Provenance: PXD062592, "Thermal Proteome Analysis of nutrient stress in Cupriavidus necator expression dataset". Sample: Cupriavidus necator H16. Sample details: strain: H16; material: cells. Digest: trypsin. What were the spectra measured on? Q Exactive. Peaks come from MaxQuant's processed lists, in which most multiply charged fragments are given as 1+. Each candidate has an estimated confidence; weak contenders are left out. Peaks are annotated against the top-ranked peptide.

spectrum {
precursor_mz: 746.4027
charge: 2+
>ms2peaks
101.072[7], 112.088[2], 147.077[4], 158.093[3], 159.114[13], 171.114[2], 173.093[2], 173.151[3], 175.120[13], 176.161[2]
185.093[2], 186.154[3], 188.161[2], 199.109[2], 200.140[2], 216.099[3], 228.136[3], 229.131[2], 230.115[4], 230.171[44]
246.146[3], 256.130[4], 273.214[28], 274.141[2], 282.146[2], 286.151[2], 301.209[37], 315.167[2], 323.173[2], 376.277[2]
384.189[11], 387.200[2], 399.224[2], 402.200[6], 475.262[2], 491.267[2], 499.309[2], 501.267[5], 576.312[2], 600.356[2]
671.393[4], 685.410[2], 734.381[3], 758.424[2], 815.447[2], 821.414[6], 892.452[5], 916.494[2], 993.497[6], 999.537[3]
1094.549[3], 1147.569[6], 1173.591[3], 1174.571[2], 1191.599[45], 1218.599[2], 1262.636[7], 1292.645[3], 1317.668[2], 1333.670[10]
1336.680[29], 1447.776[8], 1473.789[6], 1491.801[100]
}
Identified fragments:
- y1 +R, 175.120
- y5, 475.262
- y6 +T, 576.312
- y8 +GT, 734.381
- y9 +S, 821.414
- y10 +A, 892.452
- y11 +T, 993.497
- y12 +T, 1094.549
- y13 +P, 1191.599
- b1 +(tmt)-A, 301.209
- b3 +PT, 499.309
- b4 +T, 600.356
- b5 +A, 671.393
- b6 +S, 758.424
- b7 +G, 815.447
- b8 +T, 916.494
- y1-NH3, 158.093
- y2-NH3, 229.131
- y3-NH3, 286.151
- y4-NH3, 387.200
- y9-H2O²⁺, 402.200
- y13-H2O, 1173.591
- y13-NH3, 1174.571
- b9-H2O, 999.537
- a1, 273.214
- parent, 1491.801
- int. ASG, 216.099
- int. ATG, 230.115
- int. TTA-H2O, 256.130
- int. TTA, 274.141
- imm. R-NH3, 112.088
- tag ion, 230.171
Sequences that fit:
1) (tmt)-APTTASGTTATGAR [0.99]
Mods: a TMT 6/10/11-plex tag on the N-terminus; Elemental formula: C58[13C]4H107N18[15N]O23; Calculated mass: 1490.7892 Da; Intensity explained: 69%; Backbone bonds with an ion: 10 of 13; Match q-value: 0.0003; Protein: Conserved hypothetical periplasmic protein (H16_B0584, Q0K3P3); Protein positions: 28-41; Observed mass: 1490.791 Da; Cleavage: one end was not made by the enzyme; Order not shown by the fragments: A10-A13